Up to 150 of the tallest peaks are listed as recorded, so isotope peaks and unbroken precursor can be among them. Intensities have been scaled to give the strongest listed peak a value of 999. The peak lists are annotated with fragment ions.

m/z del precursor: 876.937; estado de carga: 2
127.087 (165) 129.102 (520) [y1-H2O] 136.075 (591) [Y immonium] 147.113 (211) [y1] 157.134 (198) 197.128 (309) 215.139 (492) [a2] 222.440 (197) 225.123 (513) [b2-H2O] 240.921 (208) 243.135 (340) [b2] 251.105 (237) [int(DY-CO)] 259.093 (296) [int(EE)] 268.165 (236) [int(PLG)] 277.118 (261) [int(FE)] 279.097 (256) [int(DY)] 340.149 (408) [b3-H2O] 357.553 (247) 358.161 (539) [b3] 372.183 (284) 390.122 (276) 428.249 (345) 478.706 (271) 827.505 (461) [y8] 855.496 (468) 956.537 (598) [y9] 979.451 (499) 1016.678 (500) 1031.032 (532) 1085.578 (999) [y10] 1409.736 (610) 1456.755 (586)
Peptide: EIDYFEESPLGNIVK
Chance of being right: 0.90
Modifications: none | Molecular formula: C80H121N17O27 | Theoretical neutral mass: 1751.8618 Da | Intensity explained: 55% | Organism: Candida albicans | Observed mass: 1751.859 Da | Order not shown by the fragments: E1-I2, Y4-F5, S8-V14

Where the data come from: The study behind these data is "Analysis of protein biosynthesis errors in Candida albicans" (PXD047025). The biological material was derived from Candida albicans. Glass-bead lysis, then 12% SDS-PAGE with 8 gel fractions per lane and in-gel tryptic digestion. C18 nanoLC with a 92 min gradient on a Q Exactive, DDA top-10 HCD. Reinjections used exclusion lists of the most abundant peptides. The sample: strain: T0; genotype: wild type; material: cells; medium: YPD; time: exponential phase (OD 1.0-1.5). Peptides were generated by digestion with trypsin. Recorded on Q Exactive.